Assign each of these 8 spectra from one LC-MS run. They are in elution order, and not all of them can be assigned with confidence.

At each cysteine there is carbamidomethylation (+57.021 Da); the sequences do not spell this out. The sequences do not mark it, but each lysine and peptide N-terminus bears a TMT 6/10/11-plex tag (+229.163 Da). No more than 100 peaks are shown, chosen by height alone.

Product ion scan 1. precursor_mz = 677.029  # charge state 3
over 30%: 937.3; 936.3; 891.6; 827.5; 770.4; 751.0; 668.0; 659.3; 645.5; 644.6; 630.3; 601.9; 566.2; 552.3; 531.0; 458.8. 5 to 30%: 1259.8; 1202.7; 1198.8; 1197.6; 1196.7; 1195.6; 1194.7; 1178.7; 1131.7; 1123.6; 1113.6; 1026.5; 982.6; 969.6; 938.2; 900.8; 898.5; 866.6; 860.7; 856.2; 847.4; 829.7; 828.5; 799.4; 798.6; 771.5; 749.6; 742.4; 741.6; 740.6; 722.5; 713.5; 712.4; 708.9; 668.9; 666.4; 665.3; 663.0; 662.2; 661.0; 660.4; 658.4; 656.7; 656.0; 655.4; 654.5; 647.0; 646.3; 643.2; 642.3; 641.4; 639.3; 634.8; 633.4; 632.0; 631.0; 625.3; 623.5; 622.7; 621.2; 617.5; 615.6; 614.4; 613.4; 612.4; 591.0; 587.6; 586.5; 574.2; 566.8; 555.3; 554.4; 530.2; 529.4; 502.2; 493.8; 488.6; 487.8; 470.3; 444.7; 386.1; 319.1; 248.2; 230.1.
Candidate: no confident match
Neutral mass: 2028.065 Da

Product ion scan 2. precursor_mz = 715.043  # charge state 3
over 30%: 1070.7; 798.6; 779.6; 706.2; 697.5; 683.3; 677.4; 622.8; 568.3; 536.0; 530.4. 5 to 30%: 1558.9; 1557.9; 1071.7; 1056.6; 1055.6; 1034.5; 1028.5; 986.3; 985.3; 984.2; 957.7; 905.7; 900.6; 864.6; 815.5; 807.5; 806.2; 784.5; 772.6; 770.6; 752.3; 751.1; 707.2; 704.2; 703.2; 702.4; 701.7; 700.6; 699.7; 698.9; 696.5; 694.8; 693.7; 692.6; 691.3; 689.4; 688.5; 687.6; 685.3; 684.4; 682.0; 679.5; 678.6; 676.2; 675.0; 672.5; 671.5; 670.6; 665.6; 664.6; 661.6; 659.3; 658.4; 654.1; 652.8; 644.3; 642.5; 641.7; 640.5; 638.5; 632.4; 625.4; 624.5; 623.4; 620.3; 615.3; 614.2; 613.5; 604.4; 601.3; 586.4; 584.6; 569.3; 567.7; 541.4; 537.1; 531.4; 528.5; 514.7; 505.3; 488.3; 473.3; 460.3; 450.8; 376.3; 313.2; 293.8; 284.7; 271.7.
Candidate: unknown
Neutral mass: 2142.107 Da

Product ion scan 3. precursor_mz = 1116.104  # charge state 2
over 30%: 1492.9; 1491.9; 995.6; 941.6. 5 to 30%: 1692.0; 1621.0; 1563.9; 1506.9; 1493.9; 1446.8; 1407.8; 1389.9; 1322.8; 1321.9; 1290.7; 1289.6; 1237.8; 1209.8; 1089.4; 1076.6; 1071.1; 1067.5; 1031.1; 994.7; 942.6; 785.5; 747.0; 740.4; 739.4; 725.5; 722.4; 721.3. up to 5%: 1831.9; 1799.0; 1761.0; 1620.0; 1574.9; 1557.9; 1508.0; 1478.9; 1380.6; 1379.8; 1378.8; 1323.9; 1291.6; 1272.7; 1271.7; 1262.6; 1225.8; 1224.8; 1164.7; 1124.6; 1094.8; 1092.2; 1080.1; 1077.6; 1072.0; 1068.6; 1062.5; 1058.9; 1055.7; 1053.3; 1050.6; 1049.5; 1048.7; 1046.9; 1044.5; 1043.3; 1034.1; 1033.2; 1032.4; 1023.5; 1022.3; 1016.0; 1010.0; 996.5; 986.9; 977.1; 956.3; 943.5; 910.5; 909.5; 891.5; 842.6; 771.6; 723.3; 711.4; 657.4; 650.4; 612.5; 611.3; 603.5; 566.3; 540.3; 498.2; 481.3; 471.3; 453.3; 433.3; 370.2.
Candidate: GIAGEQGPQGLP(ox)GVP(ox)GPP(ox)GLR
P(correct): 70%
Other possibilities: none found
Neutral mass: 2230.193 Da
Ions assigned:
y7 725.5
y10 994.7
y12 1164.7
y15 1446.8
y16 1574.9
y18 1761.0
y19 1831.9
b3 471.3
b5 657.4
b6 785.5
b7 842.6
b10 1124.6
b11 1237.8
b13 1407.8
b14 1506.9
b15 1620.0
y16-NH3 1557.9
b3-H2O 453.3
a12 1322.8
b14 iso1 1508.0

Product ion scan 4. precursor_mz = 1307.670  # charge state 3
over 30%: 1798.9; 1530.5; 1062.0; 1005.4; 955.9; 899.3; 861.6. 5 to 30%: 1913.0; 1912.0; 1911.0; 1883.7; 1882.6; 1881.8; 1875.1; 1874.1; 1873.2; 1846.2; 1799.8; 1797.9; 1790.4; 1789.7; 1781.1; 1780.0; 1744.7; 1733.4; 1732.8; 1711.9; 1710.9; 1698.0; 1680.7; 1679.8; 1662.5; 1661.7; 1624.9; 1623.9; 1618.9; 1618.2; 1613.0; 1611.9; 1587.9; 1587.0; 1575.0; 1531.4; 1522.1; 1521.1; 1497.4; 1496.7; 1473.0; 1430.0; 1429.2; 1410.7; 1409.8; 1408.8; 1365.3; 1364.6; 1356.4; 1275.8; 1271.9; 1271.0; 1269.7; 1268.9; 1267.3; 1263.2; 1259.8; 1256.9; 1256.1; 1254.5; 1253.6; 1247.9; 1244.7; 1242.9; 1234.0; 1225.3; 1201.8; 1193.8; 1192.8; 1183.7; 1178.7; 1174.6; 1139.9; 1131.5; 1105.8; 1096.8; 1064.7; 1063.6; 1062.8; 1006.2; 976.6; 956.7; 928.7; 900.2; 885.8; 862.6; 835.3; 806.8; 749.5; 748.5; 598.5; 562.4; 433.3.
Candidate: LIAASSRPNQAGSEGQLVLSSSQ(deam)SEESDLGEEGK picked at isotope +1
P(correct): 85%
Other possibilities: none found
Chemical formula: C157[13C]8H273N43[15N]2O64; Species: Mus musculus; Neutral mass: 3919.988 Da (M+1 peak)
Ions assigned:
y2 433.3
y3 562.4
y5 748.5
y6 861.6
y7 976.6
y8 1063.6
y11 1408.8
y13 1624.9
y14 1711.9
y15 1798.9
y16 1912.0
y18^2 1062.8
y22^2 1263.2
y27^2 1496.7
y28^2 1575.0
y32^2 1732.8
y33^2 1789.7
b4 598.5
b7 928.7
b14 1611.9
b14^2 806.8
b15^2 835.3
b16^2 899.3
b17^2 955.9
b18^2 1005.4
b19^2 1062.0
b23^2 1256.9
b26^2 1429.2
b27^2 1473.0
b28^2 1530.5
b29^2 1587.0
b31^2 1679.8
b32^2 1744.7
y9-H2O 1174.6
b16-NH3 1780.0
b23-H2O^2 1247.9
b21-H2O^2 or b9 1139.9
y5 iso1 749.5
y6 iso1 862.6
y8 iso1 1064.7
y11 iso1 1409.8
y15 iso1 1799.8
y16 iso1 1913.0

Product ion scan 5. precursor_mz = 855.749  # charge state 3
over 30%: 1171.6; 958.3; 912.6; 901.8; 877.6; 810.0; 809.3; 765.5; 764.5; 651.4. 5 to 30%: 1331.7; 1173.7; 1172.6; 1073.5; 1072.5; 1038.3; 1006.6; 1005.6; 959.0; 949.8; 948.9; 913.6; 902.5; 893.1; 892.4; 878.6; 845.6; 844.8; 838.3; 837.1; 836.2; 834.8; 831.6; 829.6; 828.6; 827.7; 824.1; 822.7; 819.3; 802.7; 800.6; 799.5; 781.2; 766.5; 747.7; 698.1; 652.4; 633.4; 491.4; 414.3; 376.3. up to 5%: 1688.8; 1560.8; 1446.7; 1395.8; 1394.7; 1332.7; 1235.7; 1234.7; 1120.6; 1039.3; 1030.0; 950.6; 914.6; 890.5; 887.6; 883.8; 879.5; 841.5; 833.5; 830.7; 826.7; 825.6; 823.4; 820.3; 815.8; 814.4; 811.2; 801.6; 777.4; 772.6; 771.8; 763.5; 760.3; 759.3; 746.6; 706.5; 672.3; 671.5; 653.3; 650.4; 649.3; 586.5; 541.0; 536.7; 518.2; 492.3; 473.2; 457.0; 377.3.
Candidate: PSPCQICVCDNGAILCDK
P(correct): 99%
Other possibilities: none found
Chemical formula: C100[13C]8H179N27[15N]2O34S4; Species: Mus musculus; Neutral mass: 2564.225 Da
Ions assigned:
y1 376.3
y2 491.4
y3 651.4
y4 764.5
y5 877.6
y7 1005.6
y9 1234.7
y10 1394.7
y10^2 698.1
y12^2 827.7
b2 414.3
b4 671.5
b5 799.5
b6 912.6
b7 1072.5
b8 1171.6
b9 1331.7
b10 1446.7
b11 1560.8
b12^2 809.3
b13 1688.8
b13^2 844.8
b14^2 901.8
b15^2 958.3
y3-H2O 633.4
b12-H2O^2 800.6
b13-H2O^2 836.2
y1 iso1 377.3
y2 iso1 492.3
y3 iso1 652.4
y4 iso1 765.5
y5 iso1 878.6
b6 iso1 913.6
y7 iso1 1006.6
b7 iso1 1073.5
b8 iso1 1172.6
y9 iso1 1235.7
b9 iso1 1332.7
y10 iso1 1395.8

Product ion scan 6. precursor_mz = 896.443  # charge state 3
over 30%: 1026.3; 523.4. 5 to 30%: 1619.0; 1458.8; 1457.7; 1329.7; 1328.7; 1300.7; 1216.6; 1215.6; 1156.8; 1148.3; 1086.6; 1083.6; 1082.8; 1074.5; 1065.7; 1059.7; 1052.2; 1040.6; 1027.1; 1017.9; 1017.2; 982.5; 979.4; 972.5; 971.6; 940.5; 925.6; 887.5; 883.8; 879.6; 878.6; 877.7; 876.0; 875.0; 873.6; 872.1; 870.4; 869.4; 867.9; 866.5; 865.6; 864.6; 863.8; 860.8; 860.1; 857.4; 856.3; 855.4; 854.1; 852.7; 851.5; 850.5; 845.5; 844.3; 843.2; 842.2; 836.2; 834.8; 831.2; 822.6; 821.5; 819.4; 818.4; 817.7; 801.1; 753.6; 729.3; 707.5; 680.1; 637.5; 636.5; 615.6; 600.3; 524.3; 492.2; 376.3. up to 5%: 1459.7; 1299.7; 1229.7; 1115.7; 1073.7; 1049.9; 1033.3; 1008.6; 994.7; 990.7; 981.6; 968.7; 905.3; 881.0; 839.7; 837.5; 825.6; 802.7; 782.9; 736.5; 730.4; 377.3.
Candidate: ELQENQDEIENM(ox)MNSIFK picked at isotope +1
P(correct): 90%
Other possibilities: ELQENQDEIENMM(ox)NSIFK picked at isotope +1 [5%]
Positional isomers that this scan does not fully resolve.
Chemical formula: C108[13C]8H186N26[15N]2O40S2; Species: Mus musculus; Neutral mass: 2686.307 Da (M+1 peak)
Ions assigned (top candidate):
y1 376.3
y2 523.4
y3 636.5
y6 968.7
y7 1115.7
y8 1229.7
y8^2 615.6
y9^2 680.1
y10^2 736.5
y11^2 801.1
b3 600.3
b6 971.6
b7 1086.6
b8 1215.6
b9 1328.7
b10 1457.7
b12^2 860.1
b13^2 925.6
b14^2 982.5
b15^2 1026.3
b16^2 1082.8
b15-H2O^2 1017.2
y1 iso1 377.3
y2 iso1 524.3
y3 iso1 637.5
b8 iso1 1216.6
b9 iso1 1329.7
b10 iso1 1458.8

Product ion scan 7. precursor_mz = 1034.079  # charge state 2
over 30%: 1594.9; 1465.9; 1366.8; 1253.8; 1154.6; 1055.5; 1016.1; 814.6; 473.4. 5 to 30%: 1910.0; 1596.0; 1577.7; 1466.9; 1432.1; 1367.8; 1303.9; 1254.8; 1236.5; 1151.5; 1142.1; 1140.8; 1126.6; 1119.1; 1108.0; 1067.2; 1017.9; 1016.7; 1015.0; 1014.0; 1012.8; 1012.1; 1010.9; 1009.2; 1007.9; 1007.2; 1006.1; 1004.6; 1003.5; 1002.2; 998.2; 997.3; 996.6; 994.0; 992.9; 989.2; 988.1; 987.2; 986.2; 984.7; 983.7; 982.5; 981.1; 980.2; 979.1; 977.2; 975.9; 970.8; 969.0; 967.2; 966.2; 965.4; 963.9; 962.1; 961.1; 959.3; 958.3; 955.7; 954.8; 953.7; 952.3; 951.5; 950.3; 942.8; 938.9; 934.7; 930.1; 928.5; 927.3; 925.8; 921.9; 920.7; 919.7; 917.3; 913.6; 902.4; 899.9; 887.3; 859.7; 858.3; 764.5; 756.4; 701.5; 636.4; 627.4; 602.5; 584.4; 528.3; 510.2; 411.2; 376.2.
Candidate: DQYQYQVVLVEPK
P(correct): 99%
Other possibilities: none found
Chemical formula: C90[13C]8H153N19[15N]2O27; Species: Mus musculus; Neutral mass: 2066.143 Da
Ions assigned:
y1 376.2
y3 602.5
y4 701.5
y5 814.6
y6 913.6
y7 1012.8
y8 1140.8
y9 1303.9
y10 1432.1
b3 636.4
b4 764.5
b6 1055.5
b7 1154.6
b8 1253.8
b9 1366.8
b10 1465.9
y3-H2O 584.4
b11-NH3 1577.7
a7 1126.6
y2 or b2 473.4
y11 or b11 1594.9
b8 iso1 1254.8
b9 iso1 1367.8
b10 iso1 1466.9

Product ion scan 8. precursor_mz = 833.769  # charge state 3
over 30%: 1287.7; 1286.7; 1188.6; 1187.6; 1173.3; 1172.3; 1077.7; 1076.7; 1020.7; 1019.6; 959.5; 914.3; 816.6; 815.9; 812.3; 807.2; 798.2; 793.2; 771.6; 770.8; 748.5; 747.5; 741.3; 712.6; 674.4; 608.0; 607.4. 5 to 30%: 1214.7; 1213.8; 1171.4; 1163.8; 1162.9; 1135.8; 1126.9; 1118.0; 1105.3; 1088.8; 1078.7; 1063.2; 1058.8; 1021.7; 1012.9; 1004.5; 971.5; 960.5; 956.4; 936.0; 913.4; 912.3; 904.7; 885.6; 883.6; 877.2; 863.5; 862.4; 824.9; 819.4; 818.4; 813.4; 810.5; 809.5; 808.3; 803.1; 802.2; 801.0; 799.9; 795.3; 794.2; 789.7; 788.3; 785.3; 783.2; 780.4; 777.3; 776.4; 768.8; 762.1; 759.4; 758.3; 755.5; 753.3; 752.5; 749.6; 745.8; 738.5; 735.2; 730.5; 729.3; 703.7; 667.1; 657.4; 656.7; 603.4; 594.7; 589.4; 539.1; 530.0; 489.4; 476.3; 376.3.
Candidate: MDISAPDVEVHGPEW(kyn)NLK
P(correct): 90%
Other possibilities: none found
Chemical formula: C105[13C]8H177N25[15N]2O34S; Species: Mus musculus; Neutral mass: 2498.285 Da
Ions assigned:
y1 376.3
y2 489.4
y3 603.4
y6 1019.6
y7 1076.7
y8 1213.8
y8^2 607.4
y11^2 770.8
y13^2 877.2
y16^2 1012.9
b2 476.3
b3 589.4
b5 747.5
b7 959.5
b9 1187.6
b10 1286.7
b11^2 712.6
b12^2 741.3
b13^2 789.7
b7 iso1 960.5
y7 iso1 1077.7
b9 iso1 1188.6
y8 iso1 1214.7
b10 iso1 1287.7

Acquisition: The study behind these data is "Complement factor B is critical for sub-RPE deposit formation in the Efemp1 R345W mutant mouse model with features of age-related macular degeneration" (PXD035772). Material from Mus musculus was analysed. The protease used was trypsin. The mass spectrometer used was Orbitrap Fusion Lumos, with CID as the fragmentation method. MS2 resolution: low (0.5 m/z tolerance).